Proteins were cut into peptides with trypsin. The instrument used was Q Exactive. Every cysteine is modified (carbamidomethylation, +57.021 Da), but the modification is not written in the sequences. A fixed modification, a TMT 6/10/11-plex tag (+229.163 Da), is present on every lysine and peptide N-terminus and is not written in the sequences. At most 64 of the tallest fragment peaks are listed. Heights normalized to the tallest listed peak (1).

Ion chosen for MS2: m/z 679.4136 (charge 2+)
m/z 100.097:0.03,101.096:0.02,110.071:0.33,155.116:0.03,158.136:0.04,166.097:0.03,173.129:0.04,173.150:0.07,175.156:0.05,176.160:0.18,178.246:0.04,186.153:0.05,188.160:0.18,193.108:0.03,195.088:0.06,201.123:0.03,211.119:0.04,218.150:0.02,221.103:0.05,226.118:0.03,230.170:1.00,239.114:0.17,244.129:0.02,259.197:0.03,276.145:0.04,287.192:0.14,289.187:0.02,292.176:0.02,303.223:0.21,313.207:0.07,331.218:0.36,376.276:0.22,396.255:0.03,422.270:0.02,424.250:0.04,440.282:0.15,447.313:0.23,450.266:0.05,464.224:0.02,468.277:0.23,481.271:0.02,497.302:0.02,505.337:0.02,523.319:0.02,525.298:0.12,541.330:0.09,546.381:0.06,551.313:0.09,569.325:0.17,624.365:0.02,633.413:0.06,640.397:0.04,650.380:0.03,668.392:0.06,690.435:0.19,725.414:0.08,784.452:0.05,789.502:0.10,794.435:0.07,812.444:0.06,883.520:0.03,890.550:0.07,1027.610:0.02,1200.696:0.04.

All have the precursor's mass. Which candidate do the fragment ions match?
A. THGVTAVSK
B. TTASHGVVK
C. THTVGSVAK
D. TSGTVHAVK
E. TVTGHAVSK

Choice C, THTVGSVAK. The b and y ions that match come to 9 for A, 3 for B, 14 for C, 5 for D and 5 for E.

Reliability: 0.99
Labelled peaks: 110.071 (imm. H) | 173.129 (int TV-CO) | 201.123 (int TV) | 211.119 (int HT-CO) | 221.103 (int HT-H2O) | 226.118 (int VGS-H2O) | 230.170 (whole tag) | 239.114 (int HT) | 244.129 (int VGS) | 303.223 (a1) | 331.218 (b1) | 376.276 (y1) | 440.282 (a2) | 447.313 (y2) | 450.266 (b2-H2O) | 468.277 (b2) | 541.330 (a3) | 546.381 (y3) | 551.313 (b3-H2O) | 569.325 (b3) | 633.413 (y4) | 640.397 (a4) | 650.380 (b4-H2O) | 668.392 (b4) | 690.435 (y5) | 725.414 (b5) | 784.452 (a6) | 789.502 (y6) | 794.435 (b6-H2O) | 812.444 (b6) | 890.550 (y7) | 1027.610 (y8)